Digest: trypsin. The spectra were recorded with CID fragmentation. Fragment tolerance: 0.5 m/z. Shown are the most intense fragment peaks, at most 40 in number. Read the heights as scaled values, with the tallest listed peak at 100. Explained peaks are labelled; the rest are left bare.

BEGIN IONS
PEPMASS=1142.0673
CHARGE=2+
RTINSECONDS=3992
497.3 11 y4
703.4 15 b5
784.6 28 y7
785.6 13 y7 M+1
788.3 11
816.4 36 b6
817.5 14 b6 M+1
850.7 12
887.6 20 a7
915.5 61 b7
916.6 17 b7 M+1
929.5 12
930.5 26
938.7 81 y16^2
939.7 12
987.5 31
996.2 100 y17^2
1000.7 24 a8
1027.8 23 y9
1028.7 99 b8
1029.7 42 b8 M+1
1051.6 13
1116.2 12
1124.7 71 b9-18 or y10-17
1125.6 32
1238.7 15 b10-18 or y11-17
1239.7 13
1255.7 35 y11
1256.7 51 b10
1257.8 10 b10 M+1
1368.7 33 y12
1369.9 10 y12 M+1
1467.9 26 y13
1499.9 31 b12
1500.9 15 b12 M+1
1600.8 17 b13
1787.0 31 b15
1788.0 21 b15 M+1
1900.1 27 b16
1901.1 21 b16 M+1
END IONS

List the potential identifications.
YEDR(+10.01)EIVINNNETGEITQK(+8.01) - 0.99

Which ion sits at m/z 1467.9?
m/z 1467.9 corresponds to y13, i.e. the last 13 residues (VINNNETGEITQK), charge 1+.

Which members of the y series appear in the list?
y4, y7, y9, y11, y12, y13, y16 and y17.

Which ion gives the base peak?
The peak at m/z 996.2 is assigned to y17^2, which represents the last 17 residues (DREIVINNNETGEITQK), charge 2+.